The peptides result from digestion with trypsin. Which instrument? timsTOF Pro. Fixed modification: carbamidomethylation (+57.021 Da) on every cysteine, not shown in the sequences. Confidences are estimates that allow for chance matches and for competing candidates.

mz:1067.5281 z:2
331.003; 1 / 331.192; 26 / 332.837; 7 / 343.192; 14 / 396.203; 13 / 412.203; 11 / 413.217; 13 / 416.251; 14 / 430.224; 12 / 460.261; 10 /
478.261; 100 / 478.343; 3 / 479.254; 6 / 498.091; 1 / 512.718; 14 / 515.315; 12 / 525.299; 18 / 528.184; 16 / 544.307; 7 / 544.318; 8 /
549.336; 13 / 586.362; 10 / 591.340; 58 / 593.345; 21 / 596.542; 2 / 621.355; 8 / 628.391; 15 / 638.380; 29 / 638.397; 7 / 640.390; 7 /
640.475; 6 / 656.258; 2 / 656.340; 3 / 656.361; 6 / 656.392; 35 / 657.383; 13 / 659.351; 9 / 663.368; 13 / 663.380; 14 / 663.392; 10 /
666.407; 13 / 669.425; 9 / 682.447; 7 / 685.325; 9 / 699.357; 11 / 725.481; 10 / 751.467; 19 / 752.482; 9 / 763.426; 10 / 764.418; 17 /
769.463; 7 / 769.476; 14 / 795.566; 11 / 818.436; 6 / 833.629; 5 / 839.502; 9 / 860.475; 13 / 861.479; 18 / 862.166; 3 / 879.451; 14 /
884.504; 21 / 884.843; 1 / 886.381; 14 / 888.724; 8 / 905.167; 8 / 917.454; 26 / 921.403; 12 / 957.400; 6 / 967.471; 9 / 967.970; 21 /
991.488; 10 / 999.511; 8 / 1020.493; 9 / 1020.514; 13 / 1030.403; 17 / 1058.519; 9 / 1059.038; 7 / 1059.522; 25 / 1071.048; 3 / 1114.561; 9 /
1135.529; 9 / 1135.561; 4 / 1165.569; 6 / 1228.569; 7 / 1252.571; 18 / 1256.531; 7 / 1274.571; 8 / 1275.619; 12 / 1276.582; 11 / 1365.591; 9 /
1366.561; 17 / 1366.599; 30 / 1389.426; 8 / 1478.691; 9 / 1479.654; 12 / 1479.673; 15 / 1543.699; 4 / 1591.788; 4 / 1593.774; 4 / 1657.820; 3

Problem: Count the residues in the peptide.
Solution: 19 residues in total.

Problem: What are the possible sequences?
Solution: SLTQLLLDDDCPTAIFPSK (confidence 0.99)

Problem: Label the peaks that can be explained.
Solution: {"y4": 478.261, "y5": 591.340, "b6": 656.392, "b6-H2O": 638.380, "y3": 331.192, "b8": 884.504, "b7-H2O": 751.467, "b5-H2O": 525.299, "b7": 769.476, "LTQ internal": 343.192, "y8": 860.475, "y9": 1020.514, "b4": 430.224, "y4-H2O": 460.261, "y7": 763.426, "p-H2O 2+": 1058.519, "y17 2+": 967.471, "y13": 1478.691, "b10": 1114.561, "y12": 1365.591, "b9": 999.511, "b11": 1274.571, "p-NH3 2+": 1059.038, "y10": 1135.561, "b14": 1543.699, "y14": 1591.788}

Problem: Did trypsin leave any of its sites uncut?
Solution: No missed cleavages.

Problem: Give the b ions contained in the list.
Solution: b4, b6, b7, b8, b9, b10, b11 and b14.